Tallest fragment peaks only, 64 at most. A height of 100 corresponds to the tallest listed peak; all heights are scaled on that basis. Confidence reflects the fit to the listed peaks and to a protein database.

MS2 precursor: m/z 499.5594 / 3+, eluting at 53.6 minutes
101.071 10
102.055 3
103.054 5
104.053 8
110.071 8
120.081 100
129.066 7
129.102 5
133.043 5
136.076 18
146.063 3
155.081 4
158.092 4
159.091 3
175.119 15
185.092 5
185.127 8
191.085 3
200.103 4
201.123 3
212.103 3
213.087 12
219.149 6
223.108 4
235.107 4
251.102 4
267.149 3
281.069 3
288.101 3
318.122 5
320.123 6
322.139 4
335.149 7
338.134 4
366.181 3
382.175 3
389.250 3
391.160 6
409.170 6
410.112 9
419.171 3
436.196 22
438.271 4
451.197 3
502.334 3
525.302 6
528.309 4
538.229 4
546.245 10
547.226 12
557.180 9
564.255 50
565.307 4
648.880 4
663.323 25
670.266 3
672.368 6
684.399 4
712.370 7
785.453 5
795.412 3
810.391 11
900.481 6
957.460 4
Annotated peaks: imm F at 120.081, y4 at 564.255, y5 at 663.323, y3 at 436.196, imm Y at 136.076, y1 at 175.119, y4-NH3 at 547.226, y6 at 810.391, y4-H2O at 546.245, imm Q at 101.071, imm M at 104.053, y2 at 335.149, int. SSY-H2O at 320.123, int. SSYA at 409.170, y2-NH3 at 318.122, imm C(cam) at 133.043, int. SY-CO at 223.108, int. YA at 235.107, int. SYA at 322.139, int. SY at 251.102, y1-NH3 at 158.092, y7 at 957.460, int. SSY at 338.134, a2 at 191.085, b3-H2O at 288.101, y3-NH3 at 419.171, int. YAF at 382.175, int. AFF at 366.181
Possible peptides:
#1 MSSYAFFVQTC[Carbamidomethyl]R	0.90
#2 M[Oxidation]SAYAFFVQTC[Carbamidomethyl]R	0.10
Different peptides fit this precursor.
Modifications: carbamidomethylation on C11
Chemical formula: C66H97N17O19S2
Calculated monoisotopic mass: 1495.6588 Da
Error: -1.6 ppm
Backbone bonds with an ion: 7 of 11
Neutral mass: 1495.656 Da
Order not fixed by the main ion series: M1-A5

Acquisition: Organism of origin: Homo sapiens. Sample conditions: strain: HEK293; material: cells; extract: total proteome; method: SILAC labelling; fraction: 07. Digestion: trypsin. Acquired with HCD fragmentation.